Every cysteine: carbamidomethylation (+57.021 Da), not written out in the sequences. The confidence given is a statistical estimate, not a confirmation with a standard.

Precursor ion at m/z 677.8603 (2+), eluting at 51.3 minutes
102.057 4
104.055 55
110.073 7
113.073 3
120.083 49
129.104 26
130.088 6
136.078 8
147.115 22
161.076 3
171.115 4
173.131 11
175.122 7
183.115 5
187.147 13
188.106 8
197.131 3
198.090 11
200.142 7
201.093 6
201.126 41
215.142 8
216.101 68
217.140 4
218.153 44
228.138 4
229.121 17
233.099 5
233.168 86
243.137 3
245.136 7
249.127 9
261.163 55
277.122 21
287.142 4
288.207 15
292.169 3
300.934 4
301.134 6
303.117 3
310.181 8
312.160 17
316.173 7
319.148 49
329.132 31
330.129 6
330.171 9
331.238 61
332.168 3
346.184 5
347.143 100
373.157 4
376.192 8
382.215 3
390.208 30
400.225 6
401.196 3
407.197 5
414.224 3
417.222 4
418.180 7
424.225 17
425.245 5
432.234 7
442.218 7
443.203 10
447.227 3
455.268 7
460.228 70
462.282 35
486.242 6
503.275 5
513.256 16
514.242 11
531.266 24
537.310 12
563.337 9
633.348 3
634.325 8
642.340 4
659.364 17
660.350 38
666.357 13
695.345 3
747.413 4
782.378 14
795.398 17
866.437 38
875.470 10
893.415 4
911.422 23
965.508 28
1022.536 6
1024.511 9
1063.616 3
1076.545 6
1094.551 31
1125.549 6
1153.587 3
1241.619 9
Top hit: IFEVAEELNYK, probability 99%
Mods: none | Elemental formula: C63H95N13O20 | Monoisotopic mass: 1353.6816 Da | Protein match: LacI family transcriptional regulator (CKN69_06405, A0A2R8A2T3) | Taxon: Carnobacterium divergens | Precursor neutral mass: 1353.706 Da | Order not fixed by the main ion series: none
Identified fragments: {"imm. E": 102.057, "imm. F": 120.083, "y1-H2O": 129.104, "y1-NH3": 130.088, "imm. Y": 136.078, "y1": 147.115, "a2": 233.168, "b2": 261.163, "y2-H2O": 292.169, "y2": 310.181, "int. FEV": 376.192, "b3": 390.208, "y3-NH3": 407.197, "y3": 424.225, "int. FEVA": 447.227, "y4": 537.310, "y5": 666.357, "y6": 795.398, "y7": 866.437, "y8": 965.508, "y9-H2O": 1076.545, "y9": 1094.551, "y10": 1241.619}
Probable co-eluting peptide: DLTIESYEDLR/2 at m/z 677.34, with y1 175.122, b2 229.121, y2 288.207, b3 330.171, y5 695.345, y6 782.378, y7 911.422, y8 1024.511

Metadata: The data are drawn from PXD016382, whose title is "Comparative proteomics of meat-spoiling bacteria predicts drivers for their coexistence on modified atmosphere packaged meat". Conditions of this sample: material: bacterial cells; medium: meat simulation medium; time: exponential growth phase. Protein digestion was performed with trypsin. MS instrument: Q Exactive HF-X | fragmentation: HCD.